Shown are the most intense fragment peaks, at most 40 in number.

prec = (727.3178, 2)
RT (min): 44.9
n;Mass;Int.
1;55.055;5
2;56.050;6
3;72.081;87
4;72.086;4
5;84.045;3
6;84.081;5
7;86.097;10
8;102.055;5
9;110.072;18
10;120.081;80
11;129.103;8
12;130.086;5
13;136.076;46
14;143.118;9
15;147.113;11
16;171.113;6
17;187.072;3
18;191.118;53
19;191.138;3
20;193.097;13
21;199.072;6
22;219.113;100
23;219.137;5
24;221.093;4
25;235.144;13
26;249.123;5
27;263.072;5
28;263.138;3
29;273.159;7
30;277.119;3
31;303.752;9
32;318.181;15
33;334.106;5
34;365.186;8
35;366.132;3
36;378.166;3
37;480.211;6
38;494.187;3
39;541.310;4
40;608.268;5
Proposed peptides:
  FAVYDSYQDSMK	high
Precursor mass error: -1.4 ppm
Share of listed intensity explained: 81%
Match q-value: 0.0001
Precursor neutral mass: 1452.621 Da
Order not fixed by the main ion series: F1-A2, Y4-Y7, S10-M11
Peak identities:
72.08: imm V
84.05: imm Q-NH3
84.08: imm K-NH3
120.08: imm F
129.10: y1-H2O
130.09: y1-NH3
136.08: imm Y
143.12: internal-AV-CO
147.11: y1
171.11: internal-AV
191.12: a2
219.11: b2
235.14: internal-VY-CO
263.14: internal-VY
318.18: b3
334.11: internal-DSM
365.19: y3
366.13: internal-YDS
378.17: internal-VYD
480.21: y4
494.19: internal-DSYQ
608.27: y5

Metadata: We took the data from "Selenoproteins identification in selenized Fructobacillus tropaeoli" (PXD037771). The sample was taken from Fructobacillus tropaeoli. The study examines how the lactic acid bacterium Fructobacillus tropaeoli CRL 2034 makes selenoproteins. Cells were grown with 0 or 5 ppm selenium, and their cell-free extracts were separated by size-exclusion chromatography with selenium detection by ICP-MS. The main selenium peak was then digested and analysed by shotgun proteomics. Sample details: strain: CRL 2034; material: cell-free extract; medium: MRSf; time: 24 h growth; extract: size-exclusion chromatography selenium peak fraction, trypsin digest. Digestion protease: trypsin. Fragmentation was carried out by HCD, with Q Exactive HF as the instrument.